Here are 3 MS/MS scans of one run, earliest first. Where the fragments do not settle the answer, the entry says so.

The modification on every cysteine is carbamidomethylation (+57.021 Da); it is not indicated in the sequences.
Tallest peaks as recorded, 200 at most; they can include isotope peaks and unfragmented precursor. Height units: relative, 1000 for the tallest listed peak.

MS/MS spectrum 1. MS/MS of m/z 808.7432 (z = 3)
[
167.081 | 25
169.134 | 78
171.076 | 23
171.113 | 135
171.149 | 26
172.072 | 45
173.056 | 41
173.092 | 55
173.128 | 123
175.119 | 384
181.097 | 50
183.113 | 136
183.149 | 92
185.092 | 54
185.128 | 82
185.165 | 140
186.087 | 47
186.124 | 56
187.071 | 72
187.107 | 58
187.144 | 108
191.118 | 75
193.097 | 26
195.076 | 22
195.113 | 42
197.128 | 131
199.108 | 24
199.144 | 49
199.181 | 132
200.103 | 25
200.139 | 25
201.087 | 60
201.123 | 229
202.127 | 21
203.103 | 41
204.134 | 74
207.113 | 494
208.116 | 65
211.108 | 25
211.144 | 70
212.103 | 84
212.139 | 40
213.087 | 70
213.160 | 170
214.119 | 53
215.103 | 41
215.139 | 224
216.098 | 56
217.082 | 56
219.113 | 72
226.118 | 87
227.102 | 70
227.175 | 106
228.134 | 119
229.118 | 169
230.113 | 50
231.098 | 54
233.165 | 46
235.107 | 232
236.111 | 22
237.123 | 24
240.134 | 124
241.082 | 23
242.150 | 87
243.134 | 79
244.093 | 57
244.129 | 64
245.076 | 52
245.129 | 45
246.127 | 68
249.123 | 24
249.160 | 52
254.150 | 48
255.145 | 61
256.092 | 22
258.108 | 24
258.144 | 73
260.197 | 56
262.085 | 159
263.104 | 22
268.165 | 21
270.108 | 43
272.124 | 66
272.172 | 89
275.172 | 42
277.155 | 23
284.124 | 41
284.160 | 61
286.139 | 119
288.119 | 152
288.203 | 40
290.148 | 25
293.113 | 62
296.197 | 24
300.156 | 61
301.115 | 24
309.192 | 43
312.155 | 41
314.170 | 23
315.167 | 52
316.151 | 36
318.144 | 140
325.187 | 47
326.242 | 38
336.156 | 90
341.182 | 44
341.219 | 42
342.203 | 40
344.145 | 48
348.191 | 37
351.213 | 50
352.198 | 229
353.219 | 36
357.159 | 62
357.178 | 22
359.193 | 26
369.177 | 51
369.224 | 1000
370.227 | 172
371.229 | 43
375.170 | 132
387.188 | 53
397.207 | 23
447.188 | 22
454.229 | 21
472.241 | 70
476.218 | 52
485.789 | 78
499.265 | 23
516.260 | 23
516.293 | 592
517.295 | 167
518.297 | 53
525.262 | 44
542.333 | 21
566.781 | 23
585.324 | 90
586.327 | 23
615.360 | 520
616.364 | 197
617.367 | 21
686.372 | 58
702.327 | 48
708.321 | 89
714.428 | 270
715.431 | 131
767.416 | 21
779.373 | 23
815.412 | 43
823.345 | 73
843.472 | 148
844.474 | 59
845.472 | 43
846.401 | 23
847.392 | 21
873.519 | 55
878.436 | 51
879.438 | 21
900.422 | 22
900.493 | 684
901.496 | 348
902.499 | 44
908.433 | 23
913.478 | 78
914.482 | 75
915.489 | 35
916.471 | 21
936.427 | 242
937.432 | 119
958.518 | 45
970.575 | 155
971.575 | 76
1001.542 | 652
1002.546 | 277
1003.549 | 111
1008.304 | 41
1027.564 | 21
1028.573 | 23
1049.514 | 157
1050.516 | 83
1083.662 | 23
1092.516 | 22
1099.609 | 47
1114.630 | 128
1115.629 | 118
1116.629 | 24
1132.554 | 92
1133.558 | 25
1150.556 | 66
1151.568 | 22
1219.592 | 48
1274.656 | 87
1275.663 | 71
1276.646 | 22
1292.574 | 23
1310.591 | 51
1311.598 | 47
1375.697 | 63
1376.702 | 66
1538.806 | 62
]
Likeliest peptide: unassigned

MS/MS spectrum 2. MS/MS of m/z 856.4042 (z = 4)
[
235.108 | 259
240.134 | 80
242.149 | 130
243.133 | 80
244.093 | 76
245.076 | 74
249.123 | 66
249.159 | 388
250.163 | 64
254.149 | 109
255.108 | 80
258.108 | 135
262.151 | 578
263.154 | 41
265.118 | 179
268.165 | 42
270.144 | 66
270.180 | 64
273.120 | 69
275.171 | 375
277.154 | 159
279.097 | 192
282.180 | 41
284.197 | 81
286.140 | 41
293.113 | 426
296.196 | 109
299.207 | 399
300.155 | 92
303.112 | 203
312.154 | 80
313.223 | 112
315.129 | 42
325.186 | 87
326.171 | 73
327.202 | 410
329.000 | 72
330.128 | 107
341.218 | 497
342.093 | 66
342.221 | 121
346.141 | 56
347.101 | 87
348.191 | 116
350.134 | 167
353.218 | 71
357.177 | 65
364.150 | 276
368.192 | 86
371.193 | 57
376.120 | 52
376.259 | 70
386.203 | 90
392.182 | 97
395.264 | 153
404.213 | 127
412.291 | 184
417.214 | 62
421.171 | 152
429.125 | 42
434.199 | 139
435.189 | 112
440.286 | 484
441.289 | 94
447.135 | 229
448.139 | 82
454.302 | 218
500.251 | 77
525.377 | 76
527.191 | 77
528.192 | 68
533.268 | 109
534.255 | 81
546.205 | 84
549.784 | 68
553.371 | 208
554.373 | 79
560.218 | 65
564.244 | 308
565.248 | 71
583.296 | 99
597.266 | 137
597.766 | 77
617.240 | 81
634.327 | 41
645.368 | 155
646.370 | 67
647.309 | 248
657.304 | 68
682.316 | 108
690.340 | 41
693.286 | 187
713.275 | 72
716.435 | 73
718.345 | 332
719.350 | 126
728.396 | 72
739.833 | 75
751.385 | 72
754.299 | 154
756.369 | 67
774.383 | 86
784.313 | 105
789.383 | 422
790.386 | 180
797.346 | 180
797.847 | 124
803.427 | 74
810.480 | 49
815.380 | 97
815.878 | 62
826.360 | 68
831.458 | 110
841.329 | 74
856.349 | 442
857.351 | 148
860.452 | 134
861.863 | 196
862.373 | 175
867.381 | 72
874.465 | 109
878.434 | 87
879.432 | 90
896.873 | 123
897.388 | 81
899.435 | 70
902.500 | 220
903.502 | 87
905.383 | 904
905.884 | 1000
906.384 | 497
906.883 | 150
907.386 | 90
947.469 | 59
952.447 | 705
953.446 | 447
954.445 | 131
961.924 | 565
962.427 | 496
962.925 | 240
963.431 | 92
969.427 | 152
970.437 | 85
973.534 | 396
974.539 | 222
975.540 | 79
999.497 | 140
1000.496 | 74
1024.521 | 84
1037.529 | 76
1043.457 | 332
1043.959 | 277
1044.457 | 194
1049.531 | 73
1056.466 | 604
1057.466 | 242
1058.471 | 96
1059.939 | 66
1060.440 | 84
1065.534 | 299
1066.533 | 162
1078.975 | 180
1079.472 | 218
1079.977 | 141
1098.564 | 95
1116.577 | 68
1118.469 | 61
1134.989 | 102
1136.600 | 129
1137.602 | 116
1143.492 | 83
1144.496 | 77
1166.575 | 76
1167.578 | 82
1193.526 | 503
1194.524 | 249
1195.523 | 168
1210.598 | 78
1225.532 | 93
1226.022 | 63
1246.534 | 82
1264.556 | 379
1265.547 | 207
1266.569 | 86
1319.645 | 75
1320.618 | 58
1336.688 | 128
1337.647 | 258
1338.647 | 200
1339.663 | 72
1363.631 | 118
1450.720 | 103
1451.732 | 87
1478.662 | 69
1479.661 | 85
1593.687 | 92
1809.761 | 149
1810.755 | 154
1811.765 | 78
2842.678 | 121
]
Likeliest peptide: no peptide assigned

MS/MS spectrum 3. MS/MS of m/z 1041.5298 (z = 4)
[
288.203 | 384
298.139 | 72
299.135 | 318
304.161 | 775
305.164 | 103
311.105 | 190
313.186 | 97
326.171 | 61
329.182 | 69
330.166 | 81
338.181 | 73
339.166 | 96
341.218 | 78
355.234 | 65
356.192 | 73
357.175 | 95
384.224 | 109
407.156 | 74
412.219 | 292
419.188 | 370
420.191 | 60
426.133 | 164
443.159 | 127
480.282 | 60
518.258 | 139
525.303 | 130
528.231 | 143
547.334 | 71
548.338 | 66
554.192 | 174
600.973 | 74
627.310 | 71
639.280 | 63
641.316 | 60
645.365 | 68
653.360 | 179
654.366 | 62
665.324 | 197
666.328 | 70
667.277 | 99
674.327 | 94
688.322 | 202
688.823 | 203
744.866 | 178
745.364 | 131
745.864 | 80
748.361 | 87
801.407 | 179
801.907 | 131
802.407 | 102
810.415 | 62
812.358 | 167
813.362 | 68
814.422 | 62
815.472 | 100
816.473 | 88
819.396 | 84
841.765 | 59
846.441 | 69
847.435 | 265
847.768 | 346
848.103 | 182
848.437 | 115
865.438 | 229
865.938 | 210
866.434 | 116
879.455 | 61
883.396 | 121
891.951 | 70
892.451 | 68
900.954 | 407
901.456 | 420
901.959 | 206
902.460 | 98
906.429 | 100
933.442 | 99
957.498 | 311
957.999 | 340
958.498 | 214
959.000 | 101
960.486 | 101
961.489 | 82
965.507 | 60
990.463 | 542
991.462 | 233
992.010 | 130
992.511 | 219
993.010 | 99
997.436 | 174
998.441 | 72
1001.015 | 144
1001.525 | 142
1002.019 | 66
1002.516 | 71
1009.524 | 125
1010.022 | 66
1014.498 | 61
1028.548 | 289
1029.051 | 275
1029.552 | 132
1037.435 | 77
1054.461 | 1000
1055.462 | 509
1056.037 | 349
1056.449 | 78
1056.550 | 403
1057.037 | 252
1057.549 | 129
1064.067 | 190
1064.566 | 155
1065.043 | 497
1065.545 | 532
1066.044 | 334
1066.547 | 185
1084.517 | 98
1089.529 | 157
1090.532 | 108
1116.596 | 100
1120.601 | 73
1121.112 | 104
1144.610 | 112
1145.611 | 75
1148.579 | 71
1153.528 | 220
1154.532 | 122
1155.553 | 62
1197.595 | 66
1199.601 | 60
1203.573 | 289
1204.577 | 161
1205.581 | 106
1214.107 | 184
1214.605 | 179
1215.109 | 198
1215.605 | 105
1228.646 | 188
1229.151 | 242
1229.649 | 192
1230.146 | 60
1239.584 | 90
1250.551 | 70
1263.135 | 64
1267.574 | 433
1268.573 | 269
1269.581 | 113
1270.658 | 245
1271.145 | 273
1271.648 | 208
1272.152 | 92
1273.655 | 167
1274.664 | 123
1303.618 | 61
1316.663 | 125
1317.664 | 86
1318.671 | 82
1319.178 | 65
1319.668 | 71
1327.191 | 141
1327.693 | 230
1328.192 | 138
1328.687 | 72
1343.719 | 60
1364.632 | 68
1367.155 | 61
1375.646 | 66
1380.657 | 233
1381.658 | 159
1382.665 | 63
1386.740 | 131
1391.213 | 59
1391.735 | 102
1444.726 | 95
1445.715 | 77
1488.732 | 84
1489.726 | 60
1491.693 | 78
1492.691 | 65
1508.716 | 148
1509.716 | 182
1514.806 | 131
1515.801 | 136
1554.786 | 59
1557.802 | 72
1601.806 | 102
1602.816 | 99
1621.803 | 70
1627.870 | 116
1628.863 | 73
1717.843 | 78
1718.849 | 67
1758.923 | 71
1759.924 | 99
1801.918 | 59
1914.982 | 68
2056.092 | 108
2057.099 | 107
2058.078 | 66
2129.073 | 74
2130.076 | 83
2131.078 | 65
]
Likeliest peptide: none found

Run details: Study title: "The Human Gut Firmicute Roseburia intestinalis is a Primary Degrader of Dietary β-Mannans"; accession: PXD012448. The biological source of the sample is Roseburia intestinalis L1-82. Experimental condition: strain: L1-82; genome: PRJNA30005; medium: YCFA with 0.5% glucose; time: mid-exponential phase. The peptides come from proteins digested with trypsin. MS2 spectra: HCD, acquired on Q Exactive.